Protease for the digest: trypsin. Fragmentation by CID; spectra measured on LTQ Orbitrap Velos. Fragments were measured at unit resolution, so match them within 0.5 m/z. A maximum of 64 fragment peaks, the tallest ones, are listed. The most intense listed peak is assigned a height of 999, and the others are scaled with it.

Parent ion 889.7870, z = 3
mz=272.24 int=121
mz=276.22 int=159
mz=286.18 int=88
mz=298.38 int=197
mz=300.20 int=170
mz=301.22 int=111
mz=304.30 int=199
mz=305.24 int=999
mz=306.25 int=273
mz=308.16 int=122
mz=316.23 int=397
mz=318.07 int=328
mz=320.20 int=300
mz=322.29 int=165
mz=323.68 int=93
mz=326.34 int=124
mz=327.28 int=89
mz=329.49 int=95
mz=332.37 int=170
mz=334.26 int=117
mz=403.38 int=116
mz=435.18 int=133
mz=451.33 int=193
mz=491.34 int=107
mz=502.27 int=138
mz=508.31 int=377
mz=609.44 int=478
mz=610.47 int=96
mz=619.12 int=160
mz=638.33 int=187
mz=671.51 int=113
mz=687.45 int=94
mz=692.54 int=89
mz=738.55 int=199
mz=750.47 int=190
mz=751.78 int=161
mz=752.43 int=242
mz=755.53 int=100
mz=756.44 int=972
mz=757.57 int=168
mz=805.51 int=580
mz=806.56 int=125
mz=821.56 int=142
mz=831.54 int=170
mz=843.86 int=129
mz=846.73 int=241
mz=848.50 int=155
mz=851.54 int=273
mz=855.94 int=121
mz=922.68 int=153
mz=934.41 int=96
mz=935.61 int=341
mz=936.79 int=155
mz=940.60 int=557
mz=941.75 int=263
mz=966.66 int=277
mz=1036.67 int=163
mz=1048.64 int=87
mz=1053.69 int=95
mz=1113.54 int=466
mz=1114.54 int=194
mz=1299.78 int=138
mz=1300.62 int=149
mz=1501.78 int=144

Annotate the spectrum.
451.33: y1 +K[+304.2054] | 508.31: y2 +G | 609.44: y3 +T | 305.24: y3++ | 756.44: y4 +M[+15.9949] | 940.60: y6 +AL | 1053.69: y7 +L | 491.34: b2 +[+304.2054]-AD | 752.43: b4 +C[+57.0215]T | 966.66: b6 +IT | 1113.54: b7 +M[+15.9949] | 1501.78: b11 | 1036.67: y7-NH3 | 851.54: y13++ or y5-H2O | 610.47: y3 13C | 757.57: y4 13C | 941.75: y6 13C | 1114.54: b7 13C

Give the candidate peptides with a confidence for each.
#1 [+304.2054]-ADC[+57.0215]TITM[+15.9949]ADSDLLALM[+15.9949]TGK[+304.2054] [0.99]